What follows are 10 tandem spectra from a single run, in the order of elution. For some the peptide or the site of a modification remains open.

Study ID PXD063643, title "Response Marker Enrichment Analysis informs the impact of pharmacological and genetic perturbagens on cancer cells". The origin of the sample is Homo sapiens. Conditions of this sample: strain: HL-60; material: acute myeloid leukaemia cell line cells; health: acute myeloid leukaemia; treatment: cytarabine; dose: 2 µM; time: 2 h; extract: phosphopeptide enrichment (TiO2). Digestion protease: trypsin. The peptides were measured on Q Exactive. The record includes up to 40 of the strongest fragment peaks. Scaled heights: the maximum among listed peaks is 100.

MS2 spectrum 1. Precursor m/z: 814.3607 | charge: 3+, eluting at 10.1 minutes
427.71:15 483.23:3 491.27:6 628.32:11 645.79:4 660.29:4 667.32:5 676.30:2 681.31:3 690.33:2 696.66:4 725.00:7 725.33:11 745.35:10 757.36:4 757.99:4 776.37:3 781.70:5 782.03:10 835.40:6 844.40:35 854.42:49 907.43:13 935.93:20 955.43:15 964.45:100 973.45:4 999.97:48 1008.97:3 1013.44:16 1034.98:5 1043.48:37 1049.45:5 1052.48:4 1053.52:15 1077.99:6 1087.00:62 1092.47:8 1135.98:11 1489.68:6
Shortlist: {"GLSSAGGGS[Phospho]PHREDAQPEHSASAR": "99%"}
Modifications: phosphorylation on S9
Mass error: +3.5 ppm
Intensity explained: 68%
Bond coverage: 9 of 23
Precursor neutral mass: 2440.060 Da
Peak annotations: 491.27: y5 | 628.32: y6 | 757.36: y7 | 854.42: y8 | 427.71: y8 2+ | 1053.52: y10 | 844.40: y15 2+ | 1013.44: y19 2+ | 1092.47: y21 2+ | 1135.98: y22 2+ | 483.23: y9-NH3 2+ | 835.40: y15-H2O 2+ | 907.43: y17-H3PO4 2+ | 935.93: y18-H3PO4 2+ | 999.97: y20-H3PO4 2+ | 1043.48: y21-H3PO4 2+ | 1087.00: y22-H3PO4 2+ | 645.79: b14-H3PO4 2+ | 681.31: b15-H3PO4 2+ | 1489.68: b16-H3PO4 | 745.35: b16-H3PO4 2+ | 781.70: precursor-H3PO4 3+ | 782.03: precursor-H3PO4 3+ iso1

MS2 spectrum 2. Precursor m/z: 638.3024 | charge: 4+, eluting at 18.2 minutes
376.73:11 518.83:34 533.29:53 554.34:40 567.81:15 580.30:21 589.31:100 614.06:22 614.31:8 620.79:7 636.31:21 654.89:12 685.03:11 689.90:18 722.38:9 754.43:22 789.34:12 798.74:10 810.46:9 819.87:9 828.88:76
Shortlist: {"SS[Phospho]DQDSTNKEAEAAGVKPAGVRPR": "30%", "S[Phospho]SDQDSTNKEAEAAGVKPAGVRPR": "25%", "SSDQDS[Phospho]TNKEAEAAGVKPAGVRPR": "20%", "SSDQDST[Phospho]NKEAEAAGVKPAGVRPR": "15%"}
The peaks do not settle the modification site.
Precursor neutral mass: 2549.180 Da
Peak annotations (best match): 376.73: y7 2+ | 518.83: y10 2+ | 554.34: y11 2+ | 689.90: y14 2+ | 754.43: y15 2+ | 685.03: y20 3+

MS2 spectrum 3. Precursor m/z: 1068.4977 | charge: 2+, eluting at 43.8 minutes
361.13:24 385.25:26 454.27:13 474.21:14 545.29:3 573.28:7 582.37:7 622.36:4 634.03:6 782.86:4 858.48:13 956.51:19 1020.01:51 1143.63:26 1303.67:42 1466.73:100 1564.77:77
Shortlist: {"SSGEIVYC[Carbamidomethyl]GQVFEKS[Phospho]PLR": "90%"}
Modifications: carbamidomethylation on C8 and phosphorylation on S15
Mass error: +2.3 ppm
Intensity explained: 42%
Bond coverage: 4 of 17
Precursor neutral mass: 2134.981 Da
Peak annotations: 385.25: y3 | 361.13: b4 | 474.21: b5 | 573.28: b6 | 454.27: y4-H3PO4 | 582.37: y5-H3PO4 | 858.48: y7-H3PO4 | 1564.77: y13-H3PO4

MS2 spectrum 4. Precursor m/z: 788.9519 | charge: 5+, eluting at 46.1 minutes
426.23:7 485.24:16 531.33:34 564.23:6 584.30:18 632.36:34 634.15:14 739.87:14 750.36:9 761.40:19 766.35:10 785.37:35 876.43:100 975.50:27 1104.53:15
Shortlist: {"VQGEAVSNIQENTQT[Phospho]PTVQEESEEEEVDETGVEVK": "30%", "VQGEAVSNIQENTQTPTVQEES[Phospho]EEEEVDETGVEVK": "10%", "VQGEAVSNIQENT[Phospho]QTPTVQEESEEEEVDETGVEVK": "5%", "VQGEAVSNIQENTQTPT[Phospho]VQEESEEEEVDETGVEVK": "5%", "something else": "50%"}
The peaks do not settle the modification site.
Precursor neutral mass: 3939.723 Da
Peak annotations (best match): 632.36: y6 | 761.40: y7 | 876.43: y8 | 975.50: y9 | 1104.53: y10 | 584.30: b6 | 785.37: b8 | 426.23: int(PTVQ)

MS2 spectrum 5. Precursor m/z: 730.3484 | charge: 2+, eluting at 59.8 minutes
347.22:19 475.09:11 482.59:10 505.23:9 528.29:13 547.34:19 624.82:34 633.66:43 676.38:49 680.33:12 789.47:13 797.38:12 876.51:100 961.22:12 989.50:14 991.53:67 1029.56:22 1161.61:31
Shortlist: {"LSS[Phospho]TDSLESLLSK": "60%", "LS[Phospho]STDSLESLLSK": "30%"}
The peaks do not settle the modification site.
Precursor neutral mass: 1458.682 Da
Peak annotations (best match): 547.34: y5 | 676.38: y6 | 789.47: y7 | 876.51: y8 | 991.53: y9 | 1161.61: y11-H3PO4 | 624.82: y12-H3PO4 2+

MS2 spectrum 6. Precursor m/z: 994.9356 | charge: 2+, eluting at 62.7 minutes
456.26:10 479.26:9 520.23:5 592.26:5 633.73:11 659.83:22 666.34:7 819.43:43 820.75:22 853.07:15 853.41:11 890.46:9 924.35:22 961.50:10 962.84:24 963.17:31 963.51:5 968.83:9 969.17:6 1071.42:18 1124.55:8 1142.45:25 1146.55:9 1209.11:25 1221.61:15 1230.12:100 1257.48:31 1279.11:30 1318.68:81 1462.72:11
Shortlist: {"VVQEYIDAFSDY[Phospho]ANFK": "75%", "VVQEYIDAFS[Phospho]DYANFK": "15%"}
The peaks do not settle the modification site.
Precursor neutral mass: 1987.857 Da
Peak annotations (best match): 479.26: y4 | 924.35: y7 | 1071.42: y8 | 1142.45: y9 | 1257.48: y10

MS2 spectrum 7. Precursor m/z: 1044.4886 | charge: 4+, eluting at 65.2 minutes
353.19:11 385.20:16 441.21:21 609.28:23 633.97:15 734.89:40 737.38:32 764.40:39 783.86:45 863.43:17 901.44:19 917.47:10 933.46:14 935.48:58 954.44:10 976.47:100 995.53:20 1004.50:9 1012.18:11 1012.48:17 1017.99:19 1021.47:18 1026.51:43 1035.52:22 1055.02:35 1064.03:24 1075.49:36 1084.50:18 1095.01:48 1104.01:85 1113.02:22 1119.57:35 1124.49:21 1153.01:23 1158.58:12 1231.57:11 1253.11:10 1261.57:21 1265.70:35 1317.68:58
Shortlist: {"LAEAPSPAPTPSPTPVEDLGPQTSTS[Phospho]PGRLS[Phospho]PDFAEELR": "40%", "LAEAPSPAPTPSPTPVEDLGPQTS[Phospho]TSPGRLS[Phospho]PDFAEELR": "25%", "LAEAPSPAPTPSPTPVEDLGPQT[Phospho]STSPGRLS[Phospho]PDFAEELR": "15%", "LAEAPSPAPTPSPTPVEDLGPQTST[Phospho]SPGRLS[Phospho]PDFAEELR": "5%", "something else": "15%"}
The peaks do not settle the modification site.
Precursor neutral mass: 4173.925 Da
Peak annotations (best match): 764.40: y6 | 976.47: y8 | 783.86: y13 2+ | 1124.49: y19 2+ | 1153.01: y20 2+ | 385.20: b4 | 737.38: b8 | 935.48: b10 | 1119.57: b12 | 1317.68: b14 | 1158.58: y10-H3PO4 | 734.89: y13-H3PO4 2+ | 1075.49: y19-H3PO4 2+ | 1104.01: y20-H3PO4 2+ | 917.47: b10-H2O

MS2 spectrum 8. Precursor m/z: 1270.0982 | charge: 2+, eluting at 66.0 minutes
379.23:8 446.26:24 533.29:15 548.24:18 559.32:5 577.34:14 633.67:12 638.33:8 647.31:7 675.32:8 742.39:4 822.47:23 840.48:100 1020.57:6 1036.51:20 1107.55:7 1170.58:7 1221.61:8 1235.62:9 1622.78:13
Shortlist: {"TPS[Phospho]PLVLEGTIEQSS[Phospho]PPLSPTTK": "25%", "T[Phospho]PSPLVLEGTIEQSS[Phospho]PPLSPTTK": "15%", "something else": "60%"}
The peaks do not settle the modification site.
Precursor neutral mass: 2538.182 Da
Peak annotations (best match): 446.26: y4 | 533.29: y5 | 840.48: y8 | 1622.78: y15 | 675.32: b6 | 822.47: y8-H2O | 577.34: b6-H3PO4 | 1170.58: b11-H2O

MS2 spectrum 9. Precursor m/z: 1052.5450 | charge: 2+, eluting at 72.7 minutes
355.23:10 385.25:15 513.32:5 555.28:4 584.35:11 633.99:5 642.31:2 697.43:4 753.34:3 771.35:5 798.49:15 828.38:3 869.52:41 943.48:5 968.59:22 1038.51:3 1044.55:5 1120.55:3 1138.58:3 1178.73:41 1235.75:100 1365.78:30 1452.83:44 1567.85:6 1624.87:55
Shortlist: {"SIS[Phospho]LGDSEGPIVATLAQPLR": "35%", "SISLGDS[Phospho]EGPIVATLAQPLR": "30%", "S[Phospho]ISLGDSEGPIVATLAQPLR": "25%"}
The peaks do not settle the modification site.
Precursor neutral mass: 2103.075 Da
Peak annotations (best match): 385.25: y3 | 513.32: y4 | 584.35: y5 | 697.43: y6 | 798.49: y7 | 869.52: y8 | 968.59: y9 | 1178.73: y11 | 1235.75: y12 | 943.48: y18-H2O 2+ | 555.28: b6-H3PO4 | 642.31: b7-H3PO4 | 771.35: b8-H3PO4 | 828.38: b9-H3PO4 | 1038.51: b11-H3PO4

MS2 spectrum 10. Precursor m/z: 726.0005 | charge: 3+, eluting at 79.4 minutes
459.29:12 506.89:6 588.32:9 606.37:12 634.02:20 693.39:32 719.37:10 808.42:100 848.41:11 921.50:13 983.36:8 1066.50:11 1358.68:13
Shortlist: {"LTLEGC[Carbamidomethyl]S[Phospho]IDADIDSFIQAK": "60%", "LT[Phospho]LEGC[Carbamidomethyl]SIDADIDSFIQAK": "30%"}
The peaks do not settle the modification site.
Precursor neutral mass: 2174.980 Da
Peak annotations (best match): 459.29: y4 | 606.37: y5 | 693.39: y6 | 808.42: y7 | 921.50: y8